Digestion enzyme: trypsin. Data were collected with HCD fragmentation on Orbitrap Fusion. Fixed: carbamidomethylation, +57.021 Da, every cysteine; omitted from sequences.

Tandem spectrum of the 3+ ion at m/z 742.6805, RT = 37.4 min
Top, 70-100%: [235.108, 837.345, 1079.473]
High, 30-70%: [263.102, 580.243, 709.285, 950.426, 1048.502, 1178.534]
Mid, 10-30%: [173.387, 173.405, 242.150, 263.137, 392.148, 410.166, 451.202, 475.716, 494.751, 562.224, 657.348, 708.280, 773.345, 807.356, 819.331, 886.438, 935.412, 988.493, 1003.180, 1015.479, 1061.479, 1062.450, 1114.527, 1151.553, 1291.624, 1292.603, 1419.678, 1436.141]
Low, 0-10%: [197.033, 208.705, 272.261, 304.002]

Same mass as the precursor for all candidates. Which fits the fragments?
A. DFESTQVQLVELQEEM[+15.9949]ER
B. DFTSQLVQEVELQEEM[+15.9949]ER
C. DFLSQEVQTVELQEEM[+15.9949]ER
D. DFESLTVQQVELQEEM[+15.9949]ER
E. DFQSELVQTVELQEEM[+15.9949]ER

A, peptide DFESTQVQLVELQEEM[+15.9949]ER. How many b and y ions does each candidate match? 16 for A, 10 for B, 10 for C, 11 for D and 10 for E.

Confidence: high
Peak identities:
1079.473 y8
235.108 a2
837.345 y6
709.285 y5
950.426 y7
1178.534 y9
1048.502 b9
263.102 b2
580.243 y4
807.356 b7
1291.624 y10
935.412 b8
1015.479 y8-CH4SO
475.716 y7++
819.331 y6-H2O
392.148 b3
1419.678 y11
1062.450 y8-NH3
451.202 y3
708.280 b6
562.224 b5-H2O
773.345 y6-CH4SO
410.166 y6-H2O++
242.150 int QL